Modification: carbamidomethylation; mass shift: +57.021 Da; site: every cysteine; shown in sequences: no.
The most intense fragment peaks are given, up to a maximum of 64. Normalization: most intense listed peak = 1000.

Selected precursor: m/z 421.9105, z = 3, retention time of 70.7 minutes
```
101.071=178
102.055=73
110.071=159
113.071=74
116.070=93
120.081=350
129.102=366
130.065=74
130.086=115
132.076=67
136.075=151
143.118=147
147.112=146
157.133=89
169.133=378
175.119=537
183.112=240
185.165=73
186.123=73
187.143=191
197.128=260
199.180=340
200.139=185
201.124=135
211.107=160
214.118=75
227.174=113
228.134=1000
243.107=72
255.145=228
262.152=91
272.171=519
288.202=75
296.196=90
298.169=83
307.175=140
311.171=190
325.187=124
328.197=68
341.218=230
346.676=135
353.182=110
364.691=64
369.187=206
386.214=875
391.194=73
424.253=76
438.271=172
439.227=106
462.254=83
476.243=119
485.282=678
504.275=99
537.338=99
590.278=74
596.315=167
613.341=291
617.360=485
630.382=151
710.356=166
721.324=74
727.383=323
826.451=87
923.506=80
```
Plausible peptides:
1. LNIPVNQVNPR | 99%
PTMs: none; Monoisotopic mass: 1262.7095 Da; Error: +0.1 ppm; Bond coverage: 9 of 10; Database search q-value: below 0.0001; Protein's organism: Mus musculus; Neutral mass: 1262.710 Da; Residues the ladder does not order: L1-N2
Ion assignments:
```
101.071=178 [immonium Q]
102.055=73 [?]
110.071=159 [?]
113.071=74 [?]
116.070=93 [?]
120.081=350 [?]
129.102=366 [?]
130.065=74 [?]
130.086=115 [?]
132.076=67 [?]
136.075=151 [?]
143.118=147 [?]
147.112=146 [?]
157.133=89 [?]
169.133=378 [int(PV-CO)]
175.119=537 [y1]
183.112=240 [?]
185.165=73 [?]
186.123=73 [int(VN-CO)]
187.143=191 [?]
197.128=260 [int(PV)]
199.180=340 [?]
200.139=185 [a2]
201.124=135 [?]
211.107=160 [b2-NH3]
214.118=75 [int(VN)]
227.174=113 [?]
228.134=1000 [b2]
243.107=72 [int(NQ)]
255.145=228 [y2-NH3]
262.152=91 [?]
272.171=519 [y2]
288.202=75 [?]
296.196=90 [?]
298.169=83 [?]
307.175=140 [y5(2+)]
311.171=190 [int(PVN)]
325.187=124 [int(NIP)]
328.197=68 [?]
341.218=230 [b3]
346.676=135 [?]
353.182=110 [?]
364.691=64 [?]
369.187=206 [y3-NH3]
386.214=875 [y3]
391.194=73 [?]
424.253=76 [int(NIPV)]
438.271=172 [b4]
439.227=106 [int(PVNQ)]
462.254=83 [y8(2+)]
476.243=119 [?]
485.282=678 [y4]
504.275=99 [?]
537.338=99 [b5]
590.278=74 [?]
596.315=167 [y5-NH3]
613.341=291 [y5]
617.360=485 [?]
630.382=151 [?]
710.356=166 [y6-NH3]
721.324=74 [?]
727.383=323 [y6]
826.451=87 [y7]
923.506=80 [y8]
```

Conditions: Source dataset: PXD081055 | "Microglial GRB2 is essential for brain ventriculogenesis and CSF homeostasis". organism=Mus musculus. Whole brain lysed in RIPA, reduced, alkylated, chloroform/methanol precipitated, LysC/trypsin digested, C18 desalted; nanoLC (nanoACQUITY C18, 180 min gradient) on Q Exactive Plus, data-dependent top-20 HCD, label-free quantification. Sample details: material: whole brain; genotype: microglia-specific Grb2 knockout (Cx3cr1-Cre Grb2 fl/fl); health: hydrocephalus. Proteolysis was carried out with trypsin. Instrument = Q Exactive Plus; fragmentation = HCD.